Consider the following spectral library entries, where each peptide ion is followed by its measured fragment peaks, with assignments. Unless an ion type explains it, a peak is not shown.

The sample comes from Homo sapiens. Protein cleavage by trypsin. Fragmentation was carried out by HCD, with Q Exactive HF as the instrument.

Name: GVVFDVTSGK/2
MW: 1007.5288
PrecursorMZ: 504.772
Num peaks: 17
147.1126 7 y1
157.0975 20 b2
186.1245 4 y2-H2O
187.1069 3 y2-NH3
204.1346 5 y2
219.1499 16 internal VF-CO
247.1452 4 internal VF
256.1660 12 b3
291.1653 15 y3
362.1719 7 internal VFD
377.1927 4 y7++
392.2169 61 y4
426.7279 5 y8++
491.2844 16 y5
606.3094 55 y6
753.3781 100 y7
852.4451 47 y8
Posterior probability: 99%